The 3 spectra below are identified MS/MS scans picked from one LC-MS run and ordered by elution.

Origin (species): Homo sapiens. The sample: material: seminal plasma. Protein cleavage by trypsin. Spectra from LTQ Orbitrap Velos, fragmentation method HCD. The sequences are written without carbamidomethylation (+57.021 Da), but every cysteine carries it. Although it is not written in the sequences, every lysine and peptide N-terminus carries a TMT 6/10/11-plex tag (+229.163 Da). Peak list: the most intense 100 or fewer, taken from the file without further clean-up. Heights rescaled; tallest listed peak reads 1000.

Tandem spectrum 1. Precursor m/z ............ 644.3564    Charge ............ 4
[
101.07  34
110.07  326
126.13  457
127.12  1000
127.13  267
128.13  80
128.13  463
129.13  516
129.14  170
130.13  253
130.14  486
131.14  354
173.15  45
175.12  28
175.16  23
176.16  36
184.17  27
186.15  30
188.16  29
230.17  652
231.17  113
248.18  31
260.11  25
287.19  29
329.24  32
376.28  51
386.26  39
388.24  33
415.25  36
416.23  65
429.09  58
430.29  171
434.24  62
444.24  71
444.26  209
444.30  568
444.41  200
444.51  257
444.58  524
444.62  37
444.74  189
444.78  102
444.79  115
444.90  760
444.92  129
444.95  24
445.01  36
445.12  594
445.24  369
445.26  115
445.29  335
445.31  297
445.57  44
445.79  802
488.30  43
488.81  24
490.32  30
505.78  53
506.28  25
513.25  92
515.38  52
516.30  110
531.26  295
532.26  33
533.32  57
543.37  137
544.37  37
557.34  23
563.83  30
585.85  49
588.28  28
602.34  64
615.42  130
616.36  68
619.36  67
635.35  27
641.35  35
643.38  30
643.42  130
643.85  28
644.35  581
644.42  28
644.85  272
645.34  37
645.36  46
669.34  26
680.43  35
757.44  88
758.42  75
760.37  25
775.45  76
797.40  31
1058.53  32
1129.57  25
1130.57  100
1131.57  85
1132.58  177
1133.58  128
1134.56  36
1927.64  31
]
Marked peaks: 376.28 y1 +K, 490.32 y2 +N, 619.36 y3 +E, 488.81 y4 2+ +K, 557.34 y5 2+ +H, 585.85 y6 2+ +G, 329.24 b1 +V, 430.29 b2 +T, 543.37 b3 +I, 680.43 b4 +H, 505.78 b7 2+ +SQD, 602.34 y3-NH3, 515.38 a3, 644.35 parent 4+, 101.07 imm(Q), 110.07 imm(H), 230.17 tag ion, 126.13 reporter, 127.12 reporter, 127.13 reporter, 128.13 reporter, 128.13 reporter, 129.13 reporter, 129.14 reporter, 130.13 reporter, 130.14 reporter, 131.14 reporter, 231.17 tag ion isotope, 506.28 b7 2+ isotope, 544.37 b3 isotope
Peptide candidates:
#1 VTIHSQDQEHGHKENK: probable, 90%
Backbone bonds with an ion: 11 of 15

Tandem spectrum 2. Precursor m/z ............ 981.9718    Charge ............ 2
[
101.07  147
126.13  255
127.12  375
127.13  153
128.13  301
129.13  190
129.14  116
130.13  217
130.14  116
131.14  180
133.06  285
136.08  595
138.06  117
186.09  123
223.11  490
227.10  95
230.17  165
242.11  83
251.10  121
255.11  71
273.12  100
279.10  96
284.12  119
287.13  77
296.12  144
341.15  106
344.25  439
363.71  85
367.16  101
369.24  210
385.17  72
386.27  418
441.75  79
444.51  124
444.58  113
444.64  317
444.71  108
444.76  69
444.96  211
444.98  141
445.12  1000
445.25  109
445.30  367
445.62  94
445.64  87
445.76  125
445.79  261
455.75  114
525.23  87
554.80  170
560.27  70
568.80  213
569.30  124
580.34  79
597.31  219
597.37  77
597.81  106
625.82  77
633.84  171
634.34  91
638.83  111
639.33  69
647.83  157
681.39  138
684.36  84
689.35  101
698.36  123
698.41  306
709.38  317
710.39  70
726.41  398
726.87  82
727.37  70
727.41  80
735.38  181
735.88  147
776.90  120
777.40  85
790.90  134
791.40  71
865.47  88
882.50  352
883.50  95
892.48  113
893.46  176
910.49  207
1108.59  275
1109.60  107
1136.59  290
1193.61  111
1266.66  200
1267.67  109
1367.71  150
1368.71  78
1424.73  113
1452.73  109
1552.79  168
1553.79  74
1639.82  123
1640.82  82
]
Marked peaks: 133.06 y1 +N, 296.12 y2 +Y, 386.27 b1 +R, 597.37 b4 +PGG, 726.41 b5 +E, 910.49 b7 +PS, 1136.59 b9 +PE, 568.80 b9 2+, 1193.61 b10 +G, 597.31 b10 2+, 647.83 b11 2+ +T, 698.36 b12 2+ +T, 1452.73 b13 +G, 726.87 b13 2+, 790.90 b14 2+ +Q, 279.10 y2-NH3, 580.34 b4-NH3, 709.38 b5-NH3, 892.48 b7-H2O, 893.46 b7-NH3, 638.83 b11-H2O 2+, 689.35 b12-H2O 2+, 698.41 a5, 882.50 a7, 1108.59 a9, 1424.73 a13, 255.11 internal GQS-H2O, 273.12 internal GQS, 284.12 internal GEP, 287.13 internal TGQ, 341.15 internal PGGE, 385.17 internal PEGT, 525.23 internal PGGEPS, 101.07 imm(Q), 136.08 imm(Y), 230.17 tag ion, 126.13 reporter, 127.12 reporter, 127.13 reporter, 128.13 reporter, 129.13 reporter, 129.14 reporter, 130.13 reporter, 130.14 reporter, 131.14 reporter, 569.30 b9 2+ isotope, 597.81 b10 2+ isotope, 639.33 b11-H2O 2+ isotope, 710.39 b5-NH3 isotope, 727.37 b13 2+ isotope, 727.41 b5 isotope, 791.40 b14 2+ isotope, 883.50 a7 isotope, 1109.60 a9 isotope
Peptide candidates:
#1 RPGGEPSPEGTTGQSYN: secure, 99%
Backbone bonds with an ion: 12 of 16

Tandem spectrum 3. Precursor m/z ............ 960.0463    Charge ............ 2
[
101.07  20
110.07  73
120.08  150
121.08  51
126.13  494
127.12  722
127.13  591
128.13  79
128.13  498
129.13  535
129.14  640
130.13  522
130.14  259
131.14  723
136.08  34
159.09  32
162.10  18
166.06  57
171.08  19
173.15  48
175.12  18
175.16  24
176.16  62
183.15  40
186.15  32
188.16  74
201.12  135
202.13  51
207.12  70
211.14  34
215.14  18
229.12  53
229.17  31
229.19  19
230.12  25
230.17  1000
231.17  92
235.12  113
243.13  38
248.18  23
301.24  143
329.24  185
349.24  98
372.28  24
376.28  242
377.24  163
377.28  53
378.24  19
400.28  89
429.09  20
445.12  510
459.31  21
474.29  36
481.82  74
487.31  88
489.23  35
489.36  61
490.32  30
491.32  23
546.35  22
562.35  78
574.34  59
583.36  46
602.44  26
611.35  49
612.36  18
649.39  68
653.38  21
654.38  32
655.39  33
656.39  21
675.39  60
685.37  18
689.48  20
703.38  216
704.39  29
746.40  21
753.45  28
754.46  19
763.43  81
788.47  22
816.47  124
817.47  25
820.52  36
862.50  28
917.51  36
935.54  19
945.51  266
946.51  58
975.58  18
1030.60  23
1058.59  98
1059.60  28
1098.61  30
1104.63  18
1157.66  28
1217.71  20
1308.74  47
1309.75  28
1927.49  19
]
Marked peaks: 376.28 y1 +K, 489.36 y2 +L, 602.44 y3 +L, 689.48 y4 +S, 820.52 y5 +M, 935.54 y6 +D, 1098.61 y7 +Y, 1308.74 y9 +PL, 377.24 b1 +F, 474.29 b2 +P, 611.35 b3 +H, 349.24 a1, 583.36 a3, 110.07 imm(H), 120.08 imm(F), 136.08 imm(Y), 230.17 tag ion, 126.13 reporter, 127.12 reporter, 127.13 reporter, 128.13 reporter, 128.13 reporter, 129.13 reporter, 129.14 reporter, 130.13 reporter, 130.14 reporter, 131.14 reporter, 231.17 tag ion isotope, 377.28 y1 isotope, 378.24 b1 isotope, 612.36 b3 isotope, 1309.75 y9 isotope
Peptide candidates:
#1 FPHPLYDMSLLK: secure, 99%
Backbone bonds with an ion: 10 of 11